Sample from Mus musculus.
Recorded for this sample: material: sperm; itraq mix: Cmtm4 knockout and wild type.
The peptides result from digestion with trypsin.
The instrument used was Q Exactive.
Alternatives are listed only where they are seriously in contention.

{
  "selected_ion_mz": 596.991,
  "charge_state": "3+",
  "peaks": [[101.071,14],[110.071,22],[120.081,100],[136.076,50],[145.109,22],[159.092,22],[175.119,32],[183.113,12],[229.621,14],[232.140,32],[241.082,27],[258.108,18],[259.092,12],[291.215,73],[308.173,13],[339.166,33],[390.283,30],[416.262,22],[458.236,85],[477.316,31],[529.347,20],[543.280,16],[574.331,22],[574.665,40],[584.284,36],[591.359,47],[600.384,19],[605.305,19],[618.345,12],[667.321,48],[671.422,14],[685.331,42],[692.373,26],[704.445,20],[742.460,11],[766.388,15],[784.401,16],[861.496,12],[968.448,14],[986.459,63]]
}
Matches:
* (itraq4)-YFETVSDVLNSVK(itraq4): very high
Mods: an iTRAQ 4-plex tag on the N-terminus and an iTRAQ 4-plex tag on K13 | Molecular formula: C76[13C]6H129N17[15N]2O25 | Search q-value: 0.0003 | Protein match: Conserved oligomeric Golgi complex subunit 2 (Cog2, Q921L5) | Position in protein: 638-650 | Species: Mus musculus | Precursor neutral mass: 1787.951 Da
Marked peaks:
ion	m/z
y1 +K(itraq4)	291.215
y2 +V	390.283
y3 +S	477.316
y4 +N	591.359
y5 +L	704.445
b1 +(itraq4)-Y	308.173
b3 +FE	584.284
b4 +T	685.331
b5 +V	784.401
b7 +SD	986.459
y4-NH3	574.331
b4-H2O	667.321
b5-H2O	766.388
b7-H2O	968.448
imm F	120.081
imm Y	136.076
tag ion	145.109